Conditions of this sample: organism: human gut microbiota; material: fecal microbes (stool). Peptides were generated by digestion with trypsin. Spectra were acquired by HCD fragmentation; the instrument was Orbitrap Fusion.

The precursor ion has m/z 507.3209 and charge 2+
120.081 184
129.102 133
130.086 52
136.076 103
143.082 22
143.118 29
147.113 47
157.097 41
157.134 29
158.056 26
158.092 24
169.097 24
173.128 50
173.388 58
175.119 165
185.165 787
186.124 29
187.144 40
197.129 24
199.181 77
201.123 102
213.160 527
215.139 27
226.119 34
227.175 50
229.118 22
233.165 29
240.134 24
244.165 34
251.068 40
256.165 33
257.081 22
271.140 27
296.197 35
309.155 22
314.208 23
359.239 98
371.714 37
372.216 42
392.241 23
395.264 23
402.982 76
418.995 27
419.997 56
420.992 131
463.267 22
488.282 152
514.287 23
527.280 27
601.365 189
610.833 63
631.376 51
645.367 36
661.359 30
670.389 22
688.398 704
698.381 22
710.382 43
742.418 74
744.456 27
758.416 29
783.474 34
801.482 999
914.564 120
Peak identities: {"y1": 175.119, "y3": 359.239, "y4": 488.282, "y5": 601.365, "y6": 688.398, "y7": 801.482, "y8": 914.564, "b2": 213.160, "y1-NH3": 158.092, "y6-H2O": 670.389, "y7-H2O": 783.474, "y7-H2O^2": 392.241, "b4-H2O": 395.264, "a2": 185.165, "int LS-CO": 173.128, "int LL-CO": 199.181, "int LS": 201.123, "int LL": 227.175, "int LLS-H2O": 296.197, "int LLS": 314.208}
Likeliest peptide: VLLSLEALR (99%)
Formula: C46H84N12O13
Calculated mass: 1012.6281 Da
Precursor error: -0.8 ppm
Bonds covered: 7 of 8
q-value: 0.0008
Residues the ladder does not order: A7-L8